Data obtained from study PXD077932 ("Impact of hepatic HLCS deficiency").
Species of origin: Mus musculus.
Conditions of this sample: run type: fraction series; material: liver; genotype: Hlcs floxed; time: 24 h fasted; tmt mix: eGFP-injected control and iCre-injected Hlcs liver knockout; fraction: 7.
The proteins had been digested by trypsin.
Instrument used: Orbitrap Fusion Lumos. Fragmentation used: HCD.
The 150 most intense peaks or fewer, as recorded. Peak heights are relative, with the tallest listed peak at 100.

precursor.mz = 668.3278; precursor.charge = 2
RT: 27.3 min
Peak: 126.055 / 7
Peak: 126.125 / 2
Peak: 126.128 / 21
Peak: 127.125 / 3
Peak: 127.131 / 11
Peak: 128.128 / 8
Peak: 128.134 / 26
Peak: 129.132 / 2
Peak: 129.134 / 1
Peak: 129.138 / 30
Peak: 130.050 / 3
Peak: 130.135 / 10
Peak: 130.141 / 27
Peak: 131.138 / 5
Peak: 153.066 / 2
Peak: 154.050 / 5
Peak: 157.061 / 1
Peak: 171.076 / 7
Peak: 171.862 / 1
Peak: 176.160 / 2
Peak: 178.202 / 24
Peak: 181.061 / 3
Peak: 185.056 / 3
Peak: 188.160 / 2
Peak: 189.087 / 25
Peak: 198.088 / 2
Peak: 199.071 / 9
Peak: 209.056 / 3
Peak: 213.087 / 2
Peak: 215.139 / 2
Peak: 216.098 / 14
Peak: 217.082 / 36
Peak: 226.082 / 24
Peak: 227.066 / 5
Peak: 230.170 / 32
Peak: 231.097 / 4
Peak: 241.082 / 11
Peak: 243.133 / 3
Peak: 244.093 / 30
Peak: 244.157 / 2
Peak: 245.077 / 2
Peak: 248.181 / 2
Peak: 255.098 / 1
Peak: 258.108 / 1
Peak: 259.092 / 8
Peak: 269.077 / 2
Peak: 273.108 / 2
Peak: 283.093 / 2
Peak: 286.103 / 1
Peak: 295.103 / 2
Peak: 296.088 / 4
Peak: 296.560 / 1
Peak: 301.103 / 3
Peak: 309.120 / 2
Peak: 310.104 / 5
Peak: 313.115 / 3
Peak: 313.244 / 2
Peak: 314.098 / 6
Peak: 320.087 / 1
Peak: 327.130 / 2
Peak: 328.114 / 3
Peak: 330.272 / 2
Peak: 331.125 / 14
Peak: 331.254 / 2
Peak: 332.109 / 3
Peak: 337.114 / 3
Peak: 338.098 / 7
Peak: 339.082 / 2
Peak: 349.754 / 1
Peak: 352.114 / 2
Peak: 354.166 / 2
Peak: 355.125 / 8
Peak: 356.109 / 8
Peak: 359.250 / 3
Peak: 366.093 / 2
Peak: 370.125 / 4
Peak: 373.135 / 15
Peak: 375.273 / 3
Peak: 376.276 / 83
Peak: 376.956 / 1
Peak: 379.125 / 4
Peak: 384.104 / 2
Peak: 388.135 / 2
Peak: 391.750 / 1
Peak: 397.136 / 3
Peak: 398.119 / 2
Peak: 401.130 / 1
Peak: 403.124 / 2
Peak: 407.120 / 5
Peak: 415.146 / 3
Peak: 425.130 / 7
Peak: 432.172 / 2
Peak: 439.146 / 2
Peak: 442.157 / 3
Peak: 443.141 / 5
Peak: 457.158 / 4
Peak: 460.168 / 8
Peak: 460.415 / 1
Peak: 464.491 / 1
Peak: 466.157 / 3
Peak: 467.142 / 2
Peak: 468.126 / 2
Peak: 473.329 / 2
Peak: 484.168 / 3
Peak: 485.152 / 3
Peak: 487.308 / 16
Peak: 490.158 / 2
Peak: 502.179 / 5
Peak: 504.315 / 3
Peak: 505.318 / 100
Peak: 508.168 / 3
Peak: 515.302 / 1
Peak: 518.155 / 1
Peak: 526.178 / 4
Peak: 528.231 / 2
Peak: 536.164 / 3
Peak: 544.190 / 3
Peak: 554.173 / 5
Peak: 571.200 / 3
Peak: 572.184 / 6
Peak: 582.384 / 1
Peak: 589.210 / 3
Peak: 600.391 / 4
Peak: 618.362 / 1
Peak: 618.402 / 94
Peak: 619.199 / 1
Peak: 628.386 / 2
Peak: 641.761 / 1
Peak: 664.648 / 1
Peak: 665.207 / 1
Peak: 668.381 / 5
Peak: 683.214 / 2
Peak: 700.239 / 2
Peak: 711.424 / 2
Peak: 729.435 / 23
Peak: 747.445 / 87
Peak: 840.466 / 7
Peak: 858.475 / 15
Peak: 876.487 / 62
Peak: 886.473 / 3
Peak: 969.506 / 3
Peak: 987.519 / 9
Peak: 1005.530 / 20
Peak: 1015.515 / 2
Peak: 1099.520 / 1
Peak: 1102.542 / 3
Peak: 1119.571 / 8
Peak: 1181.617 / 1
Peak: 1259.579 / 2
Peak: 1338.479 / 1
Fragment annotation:
mz,ion
126.125,reporter ion
126.128,reporter ion
127.125,reporter ion
127.131,reporter ion
128.128,reporter ion
128.134,reporter ion
129.132,reporter ion
129.134,reporter ion
129.138,reporter ion
130.135,reporter ion
130.141,reporter ion
131.138,reporter ion
189.087,a2
199.071,b2-H2O
215.139,internal EL-CO
216.098,internal EN-CO
217.082,b2
226.082,internal EN-H2O
230.170,whole tag
231.097,internal EE-CO
241.082,internal EE-H2O
243.133,internal EL
244.093,internal EN
259.092,internal EE
313.115,b3-H2O
314.098,b3-NH3
331.125,b3
355.125,internal ENE-H2O
359.250,y1-NH3
370.125,internal EEE-H2O
373.135,internal ENE
376.276,y1
388.135,internal EEE
432.172,a4
442.157,b4-H2O
443.141,b4-NH3
460.168,b4
487.308,y2-H2O
502.179,internal ENEE
505.318,y2
571.200,b5-H2O
572.184,b5-NH3
589.210,b5
600.391,y3-H2O
618.402,y3
700.239,b6-H2O
729.435,y4-H2O
747.445,y4
858.475,y5-H2O
876.487,y5
987.519,y6-H2O
1005.530,y6
1102.542,y7-NH3
1119.571,y7
Match: SENEEELEK(+229.16)
Confidence: firm
Other possibilities: none
PTMs: a TMT 6/10/11-plex tag on K9
Cleavages seen: 7 of 8
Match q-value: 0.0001
Protein match: Metaxin-1 (Mtx1, P47802)
Protein positions: 160-168
Taxon: Mus musculus
Neutral mass: 1334.641 Da
Stretches of unproven order: S1-E2